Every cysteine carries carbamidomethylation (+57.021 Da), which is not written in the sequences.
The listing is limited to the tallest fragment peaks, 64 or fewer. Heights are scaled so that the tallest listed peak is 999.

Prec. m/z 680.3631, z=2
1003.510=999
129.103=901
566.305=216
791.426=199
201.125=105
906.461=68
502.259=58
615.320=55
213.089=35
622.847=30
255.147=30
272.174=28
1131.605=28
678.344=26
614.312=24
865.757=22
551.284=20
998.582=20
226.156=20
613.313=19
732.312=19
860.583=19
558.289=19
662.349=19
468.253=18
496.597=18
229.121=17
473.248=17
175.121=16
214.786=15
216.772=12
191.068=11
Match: DIKPDLQFMPR (99%)
Chemical formula: C61H98N16O17S; Calculated monoisotopic mass: 1358.7017 Da; Explained intensity: 61%; Backbone bonds with an ion: 8 of 10; Protein match: Cadherin-8 (CDH8, P55286); Residues: 699-709; Neutral mass: 1358.712 Da; Residues the ladder does not order: Q7-M9
Ions assigned: 1003.51 [y8], 566.31 [y9^2], 791.43 [y6], 201.13 [a2], 906.46 [y7], 502.26 [y8^2], 213.09 [int. PD], 622.85 [y10^2], 255.15 [y2-NH3], 272.17 [y2], 1131.61 [y9], 678.34 [y5], 551.28 [b5-H2O], 226.16 [int. KP], 229.12 [b2], 175.12 [y1]

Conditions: Source organism: Homo sapiens. Protease: trypsin. The data were collected using HCD fragmentation.